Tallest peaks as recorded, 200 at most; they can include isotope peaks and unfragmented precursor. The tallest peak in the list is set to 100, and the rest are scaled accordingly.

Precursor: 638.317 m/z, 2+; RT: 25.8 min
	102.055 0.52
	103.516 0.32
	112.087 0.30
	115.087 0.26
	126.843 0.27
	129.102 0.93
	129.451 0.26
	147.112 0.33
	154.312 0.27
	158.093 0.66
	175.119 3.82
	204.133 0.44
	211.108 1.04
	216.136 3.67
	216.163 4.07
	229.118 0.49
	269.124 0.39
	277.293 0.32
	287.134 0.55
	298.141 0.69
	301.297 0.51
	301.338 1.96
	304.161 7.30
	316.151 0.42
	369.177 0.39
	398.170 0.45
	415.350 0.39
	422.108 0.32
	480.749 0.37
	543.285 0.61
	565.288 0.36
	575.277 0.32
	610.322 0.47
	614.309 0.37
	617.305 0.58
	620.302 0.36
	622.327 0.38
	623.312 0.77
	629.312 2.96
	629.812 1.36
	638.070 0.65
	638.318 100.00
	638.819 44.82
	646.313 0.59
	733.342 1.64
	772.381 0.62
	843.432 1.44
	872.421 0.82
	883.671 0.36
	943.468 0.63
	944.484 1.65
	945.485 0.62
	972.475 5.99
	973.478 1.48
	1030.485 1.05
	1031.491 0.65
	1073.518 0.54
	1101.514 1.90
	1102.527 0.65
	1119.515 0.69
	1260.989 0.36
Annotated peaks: 175.119 (y1 +R), 304.161 (y2 +E), 575.277 (y5 +AAE), 646.313 (y6 +A), 733.342 (y7 +S), 480.749 (y9++ +AR), 229.118 (b2 +(ac)-SV), 316.151 (b3 +S), 543.285 (b5 +AR), 772.381 (b8 +SAA), 843.432 (b9 +A), 972.475 (b10 +E), 1101.514 (b11 +E), 158.093 (y1-NH3), 287.134 (y2-NH3), 872.421 (y8-NH3), 943.468 (y9-NH3), 1030.485 (y10-NH3), 565.288 (y11-NH3++), 211.108 (b2-H2O), 298.141 (b3-H2O), 369.177 (b4-H2O), 102.055 (a1), 1073.518 (a11), 629.312 (precursor-H2O++), 638.318 (precursor++), 112.087 (imm R-NH3), 629.812 (precursor-H2O++ isotope), 638.819 (precursor++ isotope), 973.478 (b10 isotope), 1031.491 (y10-NH3 isotope), 1102.527 (b11 isotope)
Assignment: (ac)-SVSARSAAAEER - 99%
Modified residues: acetylation on the N-terminus; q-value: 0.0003; Organism: Mus musculus

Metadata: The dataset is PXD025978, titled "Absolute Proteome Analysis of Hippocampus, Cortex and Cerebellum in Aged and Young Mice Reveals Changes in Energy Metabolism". Sample species: Mus musculus. Sample conditions: strain: C57BL/10J; extract: SDS lysate, MED FASP LysC and trypsin digest. The peptides result from digestion with trypsin. Note that the data were acquired on Q Exactive HF with HCD fragmentation.